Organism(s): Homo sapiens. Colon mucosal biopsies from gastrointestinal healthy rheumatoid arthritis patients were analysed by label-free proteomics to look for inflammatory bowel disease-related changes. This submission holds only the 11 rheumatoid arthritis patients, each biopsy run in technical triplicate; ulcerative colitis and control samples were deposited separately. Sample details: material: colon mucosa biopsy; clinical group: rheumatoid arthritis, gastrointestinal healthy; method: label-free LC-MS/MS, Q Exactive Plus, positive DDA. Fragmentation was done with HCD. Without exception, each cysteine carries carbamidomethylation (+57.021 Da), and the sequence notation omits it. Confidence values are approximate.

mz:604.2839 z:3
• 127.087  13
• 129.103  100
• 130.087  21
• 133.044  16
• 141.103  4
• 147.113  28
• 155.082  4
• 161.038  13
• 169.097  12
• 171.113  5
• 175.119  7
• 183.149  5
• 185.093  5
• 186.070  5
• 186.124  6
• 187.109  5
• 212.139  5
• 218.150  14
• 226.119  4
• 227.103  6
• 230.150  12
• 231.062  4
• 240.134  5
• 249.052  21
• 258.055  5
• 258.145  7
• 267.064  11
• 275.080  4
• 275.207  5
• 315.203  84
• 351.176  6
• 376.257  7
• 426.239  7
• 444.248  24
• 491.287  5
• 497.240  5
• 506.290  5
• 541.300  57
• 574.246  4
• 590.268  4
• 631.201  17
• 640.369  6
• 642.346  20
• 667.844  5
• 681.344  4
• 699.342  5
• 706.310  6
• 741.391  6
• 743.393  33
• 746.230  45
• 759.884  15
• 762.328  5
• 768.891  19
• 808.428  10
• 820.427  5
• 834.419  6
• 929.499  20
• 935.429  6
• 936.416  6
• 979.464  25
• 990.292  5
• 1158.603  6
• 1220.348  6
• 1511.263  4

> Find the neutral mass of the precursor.
1809.830 Da, obtained as 3 × (m/z − 1.00728).

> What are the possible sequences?
1. CNPSGHTQSVTTPEPAK (confidence 99%)

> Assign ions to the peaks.
- y1, 147.113
- y2, 218.150
- y3, 315.203
- y4, 444.248
- y5, 541.300
- y6, 642.346
- y7, 743.393
- y9, 929.499
- y11, 1158.603
- y15++, 768.891
- b2, 275.080
- y1-H2O, 129.103
- y1-NH3, 130.087
- y4-H2O, 426.239
- y13-H2O++, 667.844
- y15-H2O++, 759.884
- b2-NH3, 258.055
- a1, 133.044
- internal-PA-CO, 141.103
- internal-PA, 169.097
- internal-PS, 185.093
- internal-SV, 187.109
- internal-PE, 227.103

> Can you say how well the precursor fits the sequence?
Referenced to the computed m/z of 604.2845, the error is -0.9 ppm.

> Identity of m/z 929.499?
m/z: 929.499 | Ion: y9 | Description: the last 9 residues (SVTTPEPAK), charge 1+